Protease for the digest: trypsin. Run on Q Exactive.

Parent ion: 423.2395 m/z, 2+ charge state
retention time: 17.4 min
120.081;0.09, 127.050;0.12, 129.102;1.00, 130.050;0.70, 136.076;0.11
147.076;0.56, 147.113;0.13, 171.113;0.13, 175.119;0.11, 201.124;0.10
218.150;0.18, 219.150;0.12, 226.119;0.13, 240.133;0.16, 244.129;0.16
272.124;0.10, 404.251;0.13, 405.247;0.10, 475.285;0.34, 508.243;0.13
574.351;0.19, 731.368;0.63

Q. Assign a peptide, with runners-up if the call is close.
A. GDVVASVAK
Certainty: 99%

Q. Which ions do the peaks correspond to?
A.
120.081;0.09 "?", 127.050;0.12 "?", 129.102;1.00 "y1-H2O", 130.050;0.70 "?", 136.076;0.11 "?"
147.076;0.56 "?", 147.113;0.13 "y1", 171.113;0.13 "?", 175.119;0.11 "?", 201.124;0.10 "y2-NH3"
218.150;0.18 "y2", 219.150;0.12 "?", 226.119;0.13 "?", 240.133;0.16 "?", 244.129;0.16 "a3"
272.124;0.10 "b3", 404.251;0.13 "y4", 405.247;0.10 "?", 475.285;0.34 "y5", 508.243;0.13 "?"
574.351;0.19 "y6", 731.368;0.63 "?"

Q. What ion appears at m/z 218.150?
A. mz=218.150; ion=y2; description=the last 2 residues (AK), charge 1+

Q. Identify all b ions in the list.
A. b3.

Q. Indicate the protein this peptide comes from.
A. Neutral ceramidase (AFUA_1G06470, Q4WJC4, Aspergillus fumigatus), residues 634 to 642.

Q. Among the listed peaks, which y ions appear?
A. y1, y2, y4, y5 and y6.